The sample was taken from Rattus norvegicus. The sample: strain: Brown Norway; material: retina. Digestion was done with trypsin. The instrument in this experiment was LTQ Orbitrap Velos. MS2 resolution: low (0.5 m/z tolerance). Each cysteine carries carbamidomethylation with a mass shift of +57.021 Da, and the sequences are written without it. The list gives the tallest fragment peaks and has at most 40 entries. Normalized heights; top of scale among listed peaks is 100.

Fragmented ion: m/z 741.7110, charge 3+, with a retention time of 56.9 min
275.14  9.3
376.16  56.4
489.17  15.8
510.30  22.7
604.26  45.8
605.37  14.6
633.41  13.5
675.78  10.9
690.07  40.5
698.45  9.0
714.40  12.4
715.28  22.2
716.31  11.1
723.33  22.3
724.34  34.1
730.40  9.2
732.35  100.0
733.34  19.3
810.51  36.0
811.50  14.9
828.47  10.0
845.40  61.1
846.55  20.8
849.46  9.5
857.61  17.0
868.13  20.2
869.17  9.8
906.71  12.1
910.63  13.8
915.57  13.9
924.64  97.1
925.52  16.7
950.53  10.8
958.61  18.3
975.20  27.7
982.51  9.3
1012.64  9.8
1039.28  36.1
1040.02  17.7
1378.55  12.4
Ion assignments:
ion	m/z
y2	275.14
y3	376.16
y4	489.17
y5	604.26
y6	732.35
y7	845.40
y8	958.61
y15^2	857.61
y17^2	1012.64
b4	510.30
b8	950.53
b11^2	633.41
b12	1378.55
b12^2	690.07
b14^2	810.51
b15^2	868.13
b16^2	924.64
b17^2	975.20
b18^2	1039.28
y6-H2O	714.40
y6-NH3	715.28
y7-NH3	828.47
b16-H2O^2	915.57
y5 iso1	605.37
y6-NH3 iso1	716.31
y6 iso1	733.34
y7 iso1	846.55
Candidates:
  AKFYPEDVADELIQDITQK (99%)
Calculated monoisotopic mass: 2222.1107 Da | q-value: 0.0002 | Protein match: Ezrin (Ezr, P31977) | Location: 82-100 | Species: Rattus norvegicus